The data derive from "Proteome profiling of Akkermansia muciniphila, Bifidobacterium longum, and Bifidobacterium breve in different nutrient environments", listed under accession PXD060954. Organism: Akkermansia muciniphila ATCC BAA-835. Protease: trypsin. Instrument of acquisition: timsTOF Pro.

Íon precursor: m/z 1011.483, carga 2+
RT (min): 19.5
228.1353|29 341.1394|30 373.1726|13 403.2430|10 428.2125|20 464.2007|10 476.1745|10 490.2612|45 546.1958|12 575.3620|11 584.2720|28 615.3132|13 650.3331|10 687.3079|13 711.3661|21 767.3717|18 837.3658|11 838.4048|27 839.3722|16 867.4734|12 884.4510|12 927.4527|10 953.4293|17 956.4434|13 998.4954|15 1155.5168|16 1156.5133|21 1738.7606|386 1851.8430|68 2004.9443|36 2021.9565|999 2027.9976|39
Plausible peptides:
1. GLLPDQSGVMADANYSLDR - high, 99%
Monoisotopic mass: 2020.9524 Da
Share of listed intensity explained: 82%
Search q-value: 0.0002
Protein's organism: Akkermansia muciniphila
Measured neutral mass: 2020.951 Da
Cleavage: one end was not made by the enzyme
Order not shown by the fragments: G1-L2, P4-S7, G8-V9, N14-Y15, S16-R19
Marked peaks: y4 at 490.26; y6 +NY at 767.37; y7 +A at 838.40; y8 +D at 953.43; y10 +MA at 1155.52; y16 at 1738.76; y17 +L at 1851.84; b7 at 711.37; b10 +GVM at 998.50; precursor at 2021.96; y10+i at 1156.51